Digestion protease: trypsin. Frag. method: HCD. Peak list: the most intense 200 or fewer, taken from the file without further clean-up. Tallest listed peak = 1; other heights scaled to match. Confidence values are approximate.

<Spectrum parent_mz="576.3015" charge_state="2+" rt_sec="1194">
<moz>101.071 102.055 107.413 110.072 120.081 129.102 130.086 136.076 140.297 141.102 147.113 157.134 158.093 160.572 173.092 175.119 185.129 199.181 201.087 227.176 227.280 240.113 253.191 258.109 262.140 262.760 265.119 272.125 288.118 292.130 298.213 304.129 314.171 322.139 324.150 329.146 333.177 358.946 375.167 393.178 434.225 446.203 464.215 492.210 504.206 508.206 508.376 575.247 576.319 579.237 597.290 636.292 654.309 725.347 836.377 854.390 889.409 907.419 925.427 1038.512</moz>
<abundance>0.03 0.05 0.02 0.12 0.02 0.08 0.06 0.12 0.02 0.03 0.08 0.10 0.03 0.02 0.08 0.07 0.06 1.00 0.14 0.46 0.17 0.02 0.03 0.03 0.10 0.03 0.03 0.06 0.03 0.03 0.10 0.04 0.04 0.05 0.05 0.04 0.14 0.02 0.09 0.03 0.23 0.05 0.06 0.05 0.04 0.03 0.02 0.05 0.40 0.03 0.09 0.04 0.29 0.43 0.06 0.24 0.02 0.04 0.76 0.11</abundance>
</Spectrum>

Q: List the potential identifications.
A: LLAEAGYTADK (high)

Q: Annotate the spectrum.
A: y1 +K at 147.113, y2 +D at 262.140, y3 +A at 333.177, y4 +T at 434.225, y5 +Y at 597.290, y6 +G at 654.309, y7 +A at 725.347, y8 +E at 854.390, y9 +A at 925.427, y10 +L at 1038.512, b2 +LL at 227.176, b3 +A at 298.213, y1-H2O at 129.102, y1-NH3 at 130.086, y8-H2O at 836.377, y9-H2O at 907.419, a2 at 199.181, int(LA-CO) at 157.134, int(TA) at 173.092, int(LA) at 185.129, int(AE) at 201.087, int(EAG) at 258.109, int(YT) at 265.119, int(AEA) at 272.125, int(TAD) at 288.118, int(AGY) at 292.130, int(GYT-H2O) at 304.129, int(LAE) at 314.171, int(GYT) at 322.139, int(AEAG) at 329.146, int(AGYT) at 393.178, Imm-E at 102.055, Imm-Y at 136.076

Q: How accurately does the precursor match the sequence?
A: Using the theoretical m/z of 576.3008, one obtains an error of +1.3 ppm.

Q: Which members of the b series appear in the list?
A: b2 and b3.

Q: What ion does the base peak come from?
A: m/z 199.181 is assigned as a2, that is, the first 2 residues (LL), charge 1+, minus CO.

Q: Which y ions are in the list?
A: y1, y2, y3, y4, y5, y6, y7, y8, y9 and y10.